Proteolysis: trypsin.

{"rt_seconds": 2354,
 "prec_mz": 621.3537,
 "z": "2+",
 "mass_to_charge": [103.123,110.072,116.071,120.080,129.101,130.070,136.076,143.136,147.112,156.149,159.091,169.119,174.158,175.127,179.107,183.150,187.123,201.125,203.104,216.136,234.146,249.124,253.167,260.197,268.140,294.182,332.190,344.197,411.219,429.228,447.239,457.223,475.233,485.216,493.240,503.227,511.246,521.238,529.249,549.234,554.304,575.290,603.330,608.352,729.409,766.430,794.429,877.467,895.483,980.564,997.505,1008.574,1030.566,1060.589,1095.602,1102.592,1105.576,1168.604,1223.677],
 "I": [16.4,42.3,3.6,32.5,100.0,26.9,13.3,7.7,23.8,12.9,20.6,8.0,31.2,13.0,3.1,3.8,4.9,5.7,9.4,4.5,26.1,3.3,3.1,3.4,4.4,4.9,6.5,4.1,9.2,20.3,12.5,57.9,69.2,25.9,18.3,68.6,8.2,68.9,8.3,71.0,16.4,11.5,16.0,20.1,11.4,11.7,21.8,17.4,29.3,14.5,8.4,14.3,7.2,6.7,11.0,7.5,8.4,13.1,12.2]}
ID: [Gln->pyro-Glu]-QRAVAVWTLSK
Conf.: 0.99
Mods: cyclisation to pyroglutamate on the N-terminus; Elemental formula: C57H92N16O15; Theoretical neutral mass: 1240.6928 Da; Mass error: +0.0 ppm; Bonds covered: 6 of 10; Measured neutral mass: 1240.693 Da; Order not fixed by the main ion series: Q1-R2, A3-V6
Annotated peaks:
| m/z | ion |
|---|---|
| 147.11 | y1 |
| 234.15 | y2 |
| 268.14 | b2 |
| 608.35 | b6 |
| 794.43 | b7 |
| 895.48 | b8 |
| 1008.57 | b9 |
| 1095.60 | b10 |
| 129.10 | y1-H2O |
| 216.14 | y2-H2O |
| 877.47 | b8-H2O |
| 980.56 | a9 |
| 159.09 | W immonium |